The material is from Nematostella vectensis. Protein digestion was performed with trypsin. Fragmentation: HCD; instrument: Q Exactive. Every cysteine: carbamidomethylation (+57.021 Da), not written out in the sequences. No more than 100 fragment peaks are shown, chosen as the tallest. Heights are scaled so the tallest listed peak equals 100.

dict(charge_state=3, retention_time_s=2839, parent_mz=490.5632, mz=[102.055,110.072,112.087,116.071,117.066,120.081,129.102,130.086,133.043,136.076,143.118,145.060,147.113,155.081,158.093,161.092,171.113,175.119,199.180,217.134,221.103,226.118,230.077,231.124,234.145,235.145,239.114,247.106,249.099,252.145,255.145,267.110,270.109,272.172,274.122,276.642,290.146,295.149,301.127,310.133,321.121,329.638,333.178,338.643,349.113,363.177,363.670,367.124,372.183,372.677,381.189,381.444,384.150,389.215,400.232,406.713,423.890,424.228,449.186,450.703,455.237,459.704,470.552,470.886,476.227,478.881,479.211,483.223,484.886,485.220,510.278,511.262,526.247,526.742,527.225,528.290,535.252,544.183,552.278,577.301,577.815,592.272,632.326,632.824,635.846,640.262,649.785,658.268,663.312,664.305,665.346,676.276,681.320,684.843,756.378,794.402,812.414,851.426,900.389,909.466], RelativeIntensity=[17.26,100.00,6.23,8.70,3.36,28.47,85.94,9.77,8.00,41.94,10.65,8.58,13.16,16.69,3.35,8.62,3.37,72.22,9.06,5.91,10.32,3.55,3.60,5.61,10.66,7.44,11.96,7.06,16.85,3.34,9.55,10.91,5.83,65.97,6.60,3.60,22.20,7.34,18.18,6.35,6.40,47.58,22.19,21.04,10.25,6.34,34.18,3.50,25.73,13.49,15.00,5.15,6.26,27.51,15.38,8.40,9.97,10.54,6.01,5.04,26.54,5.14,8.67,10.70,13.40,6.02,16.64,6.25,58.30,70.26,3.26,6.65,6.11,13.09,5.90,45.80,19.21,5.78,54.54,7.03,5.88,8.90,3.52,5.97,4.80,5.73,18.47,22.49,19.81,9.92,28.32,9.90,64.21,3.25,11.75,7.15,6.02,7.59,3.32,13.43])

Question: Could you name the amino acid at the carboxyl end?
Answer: R (arginine).

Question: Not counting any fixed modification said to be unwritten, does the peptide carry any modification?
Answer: No, none to report.

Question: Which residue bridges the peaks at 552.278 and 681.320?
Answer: Gap 129.042: glutamate (E), residue mass 129.043.

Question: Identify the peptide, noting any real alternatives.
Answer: EHTHNGIEYVDR
P(correct): 0.99

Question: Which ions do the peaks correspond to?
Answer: 102.055: a_1; 110.072: immonium H; 112.087: immonium R-17; 136.076: immonium Y; 143.118: int GI-28; 158.093: y_1-17; 171.113: int GI; 175.119: y_1; 239.114: a_2; 249.099: b_2-18; 267.110: b_2; 276.642: y_4^2; 290.146: y_2; 301.127: b_5-18^2; 310.133: b_5^2; 329.638: b_6-18^2; 338.643: b_6^2; 389.215: y_3; 450.703: b_8-18^2; 459.704: b_8^2; 484.886: p-17^3; 485.220: p-17^3+i; 535.252: y_4-17; 552.278: y_4; 658.268: b_6-18; 663.312: y_5-18; 676.276: b_6; 681.320: y_5; 794.402: y_6; 851.426: y_7; 900.389: b_8-18

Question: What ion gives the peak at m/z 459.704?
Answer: The ion b_8^2 accounts for m/z 459.704: the first 8 residues (EHTHNGIE), charge 2+.

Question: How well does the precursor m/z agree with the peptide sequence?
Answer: That is an error of -1.2 ppm, since the calculated m/z is 490.5638.

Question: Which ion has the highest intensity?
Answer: Peak m/z 110.072 -> immonium H: the immonium ion of histidine.

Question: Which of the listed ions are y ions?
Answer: y1, y2, y3, y4, y5, y6 and y7.